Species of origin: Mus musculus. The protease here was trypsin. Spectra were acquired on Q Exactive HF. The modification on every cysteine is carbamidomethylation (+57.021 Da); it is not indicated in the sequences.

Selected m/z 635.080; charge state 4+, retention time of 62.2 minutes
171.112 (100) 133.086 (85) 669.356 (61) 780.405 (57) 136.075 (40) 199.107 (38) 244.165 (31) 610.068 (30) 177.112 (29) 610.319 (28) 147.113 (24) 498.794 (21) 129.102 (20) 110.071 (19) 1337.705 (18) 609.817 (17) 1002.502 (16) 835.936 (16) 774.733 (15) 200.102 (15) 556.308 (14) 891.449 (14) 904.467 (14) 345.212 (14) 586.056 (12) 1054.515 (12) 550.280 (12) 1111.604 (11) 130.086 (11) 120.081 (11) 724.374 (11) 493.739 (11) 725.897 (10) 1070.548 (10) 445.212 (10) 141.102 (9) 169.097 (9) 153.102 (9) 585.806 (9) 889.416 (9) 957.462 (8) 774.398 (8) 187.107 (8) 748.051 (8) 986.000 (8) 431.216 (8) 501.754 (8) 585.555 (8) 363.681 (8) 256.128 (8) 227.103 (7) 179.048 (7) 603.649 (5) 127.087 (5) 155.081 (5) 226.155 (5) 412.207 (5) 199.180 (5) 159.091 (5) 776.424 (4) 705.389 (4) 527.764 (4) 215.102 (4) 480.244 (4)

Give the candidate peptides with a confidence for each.
TPPASLYHGYLPEN[+0.9840]GVLRPEPTK
Confidence in the match: probable

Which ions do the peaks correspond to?
171.112 -> a2; 669.356 -> y12++; 780.405 -> y21+++; 136.075 -> imm. Y; 199.107 -> b2; 610.068 -> y22++++ 13C; 610.319 -> y22++++ 13C2; 147.113 -> y1; 498.794 -> y9++; 129.102 -> y1-H2O; 110.071 -> imm. H; 1337.705 -> y12; 609.817 -> y22++++; 835.936 -> y15++; 556.308 -> y10++; 904.467 -> y16++; 345.212 -> y3; 586.056 -> y21++++ 13C2; 1111.604 -> y10; 130.086 -> y1-NH3; 724.374 -> y19+++; 725.897 -> y13++; 141.102 -> int PA-CO; 169.097 -> int PA; 585.806 -> y21++++ 13C; 748.051 -> y20+++; 986.000 -> y17++; 585.555 -> y21++++; 256.128 -> int PAS; 227.103 -> int PE